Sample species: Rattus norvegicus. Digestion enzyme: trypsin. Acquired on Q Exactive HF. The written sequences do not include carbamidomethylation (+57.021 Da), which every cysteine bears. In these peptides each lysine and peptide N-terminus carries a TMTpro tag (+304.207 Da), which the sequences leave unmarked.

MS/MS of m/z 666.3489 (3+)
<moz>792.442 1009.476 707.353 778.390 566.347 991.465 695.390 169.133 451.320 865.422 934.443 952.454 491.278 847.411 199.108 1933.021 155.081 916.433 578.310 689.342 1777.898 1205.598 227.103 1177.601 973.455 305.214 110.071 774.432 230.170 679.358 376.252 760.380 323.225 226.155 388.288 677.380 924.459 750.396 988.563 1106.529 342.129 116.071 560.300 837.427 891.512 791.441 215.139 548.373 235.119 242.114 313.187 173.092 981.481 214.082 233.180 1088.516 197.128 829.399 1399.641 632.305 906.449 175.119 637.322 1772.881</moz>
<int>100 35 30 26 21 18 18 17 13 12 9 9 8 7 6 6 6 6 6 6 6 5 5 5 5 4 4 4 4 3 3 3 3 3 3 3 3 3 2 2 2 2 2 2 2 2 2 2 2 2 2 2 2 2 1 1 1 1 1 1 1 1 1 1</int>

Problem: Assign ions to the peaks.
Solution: 451.32: y1 +K, 566.35: y2 +D, 695.39: y3 +E, 792.44: y4 +P, 891.51: y5 +V, 988.56: y6 +P, 376.25: b1 +A, 491.28: b2 +D, 578.31: b3 +S, 707.35: b4 +E, 778.39: b5 +A, 865.42: b6 +S, 952.45: b7 +S, 1009.48: b8 +G, 1106.53: b9 +P, 1205.60: b10 +V, 677.38: y3-H2O, 774.43: y4-H2O, 560.30: b3-H2O, 689.34: b4-H2O, 760.38: b5-H2O, 847.41: b6-H2O, 934.44: b7-H2O, 991.47: b8-H2O, 1088.52: b9-H2O, 679.36: a4, 750.40: a5, 837.43: a6, 924.46: a7, 981.48: a8, 1177.60: a10, 155.08: internal GP, 169.13: internal PV-CO, 197.13: internal PV, 199.11: internal PE-CO, 227.10: internal PE, 242.11: internal SGP, 342.13: internal PED, 305.21: tag ion

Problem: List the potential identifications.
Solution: ADSEASSGPVPEDK
Reliability: 99%
Other possibilities: -

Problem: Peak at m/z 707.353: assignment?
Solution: The signal at m/z 707.353 is annotated b4: the first 4 residues (ADSE), charge 1+.

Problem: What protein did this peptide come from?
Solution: SLIT-ROBO Rho GTPase-activating protein 1 (Srgap1, F1M287), residues 814 to 827.

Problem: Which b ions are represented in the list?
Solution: b1, b2, b3, b4, b5, b6, b7, b8, b9 and b10.